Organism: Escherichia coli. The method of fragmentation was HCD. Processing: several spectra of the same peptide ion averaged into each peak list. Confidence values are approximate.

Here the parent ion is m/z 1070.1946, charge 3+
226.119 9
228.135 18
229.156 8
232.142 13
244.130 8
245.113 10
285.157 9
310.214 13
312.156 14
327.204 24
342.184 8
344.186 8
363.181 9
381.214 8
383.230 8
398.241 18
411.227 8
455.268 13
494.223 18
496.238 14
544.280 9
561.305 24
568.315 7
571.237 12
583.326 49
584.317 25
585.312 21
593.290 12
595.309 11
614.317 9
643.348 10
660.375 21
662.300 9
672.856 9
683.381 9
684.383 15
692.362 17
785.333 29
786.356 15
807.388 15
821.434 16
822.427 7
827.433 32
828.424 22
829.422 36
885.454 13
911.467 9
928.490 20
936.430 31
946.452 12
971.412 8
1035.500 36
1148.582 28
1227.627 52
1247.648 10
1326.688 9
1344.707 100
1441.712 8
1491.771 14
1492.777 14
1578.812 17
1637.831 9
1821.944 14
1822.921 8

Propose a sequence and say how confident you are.
NLVAYVPQSEEVDWSFPVLVEDVVMMGR (99%)

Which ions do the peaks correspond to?
ion	m/z
y2	232.142
y3	363.181
y4	494.223
y5	593.290
y6	692.362
y7	807.388
y8	936.430
y9	1035.500
y10	1148.582
y11	1247.648
y12	1344.707
y12++	672.856
y13	1491.771
y14	1578.812
b2	228.135
b3	327.204
b4	398.241
b5	561.305
b6	660.375
y12-H2O	1326.688
b4-NH3	381.214
b5-NH3	544.280
b6-NH3	643.348
PQ internal	226.119
PVL internal	310.214
PQSEE internal	571.237
y13 M+1	1492.777

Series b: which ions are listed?
b2, b3, b4, b5 and b6.